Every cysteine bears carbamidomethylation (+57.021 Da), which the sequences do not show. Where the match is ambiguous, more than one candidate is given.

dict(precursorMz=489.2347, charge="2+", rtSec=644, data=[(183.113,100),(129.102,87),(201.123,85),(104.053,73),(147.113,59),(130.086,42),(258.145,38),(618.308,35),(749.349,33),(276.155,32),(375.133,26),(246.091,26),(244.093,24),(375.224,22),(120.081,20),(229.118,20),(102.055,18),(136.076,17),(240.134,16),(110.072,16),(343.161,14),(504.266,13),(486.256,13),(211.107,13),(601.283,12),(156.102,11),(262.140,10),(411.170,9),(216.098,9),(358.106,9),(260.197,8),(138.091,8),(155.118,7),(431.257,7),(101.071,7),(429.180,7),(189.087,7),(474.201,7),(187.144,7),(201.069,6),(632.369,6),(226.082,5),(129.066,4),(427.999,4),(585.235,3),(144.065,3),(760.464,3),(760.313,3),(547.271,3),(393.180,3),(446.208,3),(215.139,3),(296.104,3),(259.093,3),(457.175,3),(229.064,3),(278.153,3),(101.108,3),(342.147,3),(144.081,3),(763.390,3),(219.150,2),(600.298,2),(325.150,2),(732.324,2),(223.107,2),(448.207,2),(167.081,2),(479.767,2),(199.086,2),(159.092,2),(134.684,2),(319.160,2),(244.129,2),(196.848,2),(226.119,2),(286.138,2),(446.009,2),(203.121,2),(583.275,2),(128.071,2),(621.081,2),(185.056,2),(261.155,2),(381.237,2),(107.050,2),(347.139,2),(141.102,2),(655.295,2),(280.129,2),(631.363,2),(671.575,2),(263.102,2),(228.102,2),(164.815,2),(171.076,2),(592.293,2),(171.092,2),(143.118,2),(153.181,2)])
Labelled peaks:
147.113 y1 +K
276.155 y2 +E
375.224 y3 +V
504.266 y4 +E
618.308 y5 +N
749.349 y6 +M
229.118 b2 +EV
474.201 b4 +MN
129.102 y1-H2O
130.086 y1-NH3
258.145 y2-H2O
486.256 y4-H2O
600.298 y5-H2O
601.283 y5-NH3
732.324 y6-NH3
211.107 b2-H2O
342.147 b3-H2O
457.175 b4-NH3
585.235 b5-H2O
102.055 a1
201.123 a2
446.208 a4
216.098 int NE-CO
226.082 int NE-H2O
244.093 int NE
246.091 int MN
325.150 int NEV-H2O
343.161 int NEV
375.133 int MNE
101.108 immonium K
104.053 immonium M
ID: EVMNEVEK
Probability correct: 99%
Could also be: none in contention
Mods: none | Chemical formula: C40H68N10O16S | Calculated monoisotopic mass: 976.4535 Da | Precursor mass error: +1.3 ppm | Explained intensity: 65% | Source protein: STE20-like serine/threonine-protein kinase (Slk, O54988) | Protein's organism: Mus musculus

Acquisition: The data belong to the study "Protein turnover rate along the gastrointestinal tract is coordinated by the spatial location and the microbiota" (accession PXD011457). Organism(s): Mus musculus. Digestion enzyme: trypsin. Frag. method: HCD.